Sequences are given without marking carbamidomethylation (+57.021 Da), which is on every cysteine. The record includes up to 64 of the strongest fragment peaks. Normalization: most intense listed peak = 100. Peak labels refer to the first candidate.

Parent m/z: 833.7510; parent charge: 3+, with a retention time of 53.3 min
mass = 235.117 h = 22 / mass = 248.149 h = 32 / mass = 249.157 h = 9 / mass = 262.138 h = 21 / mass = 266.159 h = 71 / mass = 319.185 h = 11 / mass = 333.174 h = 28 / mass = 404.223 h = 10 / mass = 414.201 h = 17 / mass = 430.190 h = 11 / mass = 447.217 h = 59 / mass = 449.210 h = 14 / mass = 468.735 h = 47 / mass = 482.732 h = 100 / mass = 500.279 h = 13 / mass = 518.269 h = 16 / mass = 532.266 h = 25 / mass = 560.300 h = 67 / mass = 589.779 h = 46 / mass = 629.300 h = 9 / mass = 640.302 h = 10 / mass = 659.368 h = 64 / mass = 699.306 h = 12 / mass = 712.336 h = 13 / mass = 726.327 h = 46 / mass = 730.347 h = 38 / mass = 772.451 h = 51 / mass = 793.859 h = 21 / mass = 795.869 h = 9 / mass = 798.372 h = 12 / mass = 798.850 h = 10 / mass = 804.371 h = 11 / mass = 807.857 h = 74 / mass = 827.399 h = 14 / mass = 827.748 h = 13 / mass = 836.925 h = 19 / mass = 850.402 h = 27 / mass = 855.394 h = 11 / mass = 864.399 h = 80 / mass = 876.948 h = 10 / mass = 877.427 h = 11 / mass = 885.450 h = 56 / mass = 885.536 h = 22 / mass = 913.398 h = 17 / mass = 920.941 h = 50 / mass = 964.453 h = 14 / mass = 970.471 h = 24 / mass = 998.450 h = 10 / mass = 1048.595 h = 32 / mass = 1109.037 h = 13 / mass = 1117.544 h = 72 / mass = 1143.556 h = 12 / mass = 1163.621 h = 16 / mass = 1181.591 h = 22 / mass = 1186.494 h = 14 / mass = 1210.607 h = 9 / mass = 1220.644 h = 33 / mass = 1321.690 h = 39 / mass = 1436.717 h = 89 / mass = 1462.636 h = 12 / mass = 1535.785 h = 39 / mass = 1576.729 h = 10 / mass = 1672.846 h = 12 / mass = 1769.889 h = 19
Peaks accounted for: y2 (262.138), y3 (333.174), y4 (447.217), y5 (560.300), y6 (659.368), y7 (772.451), y8 (885.536), y9 (1048.595), y10 (1163.621), y11 (1220.644), y12 (1321.690), y13 (1436.717), y14 (1535.785), y15 (1672.846), y15²⁺ (836.925), y16 (1769.889), y16²⁺ (885.450), y20²⁺ (1117.544), y21²⁺ (1181.591), b2 (266.159), b5 (629.300), b6 (730.347), b7 (827.399), b7²⁺ (414.201), b8 (964.453), b8²⁺ (482.732), b9²⁺ (532.266), b10²⁺ (589.779), b11²⁺ (640.302), b13²⁺ (726.327), b14²⁺ (807.857), b15²⁺ (864.399), b16²⁺ (920.941), b17²⁺ (970.471), y4-NH3 (430.190), y20-NH3²⁺ (1109.037), b2-H2O (248.149), b3-H2O (319.185), b4-NH3 (449.210), b6-H2O (712.336), b14-H2O²⁺ (798.850), b15-H2O²⁺ (855.394), precursor-H2O³⁺ (827.748), PH internal (235.117)
Ranking:
- HKAEYTPHVDTGDYIIVLNADK (99%)
Modified residues: none | Chemical formula: C112H171N29O36 | Calculated mass: 2498.2442 Da | Matched intensity: 84% | Measured neutral mass: 2498.231 Da | Order not shown by the fragments: A3-Y5, D21-K22

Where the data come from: Proteolysis was carried out with trypsin. Measured on Orbitrap Fusion Lumos (HCD).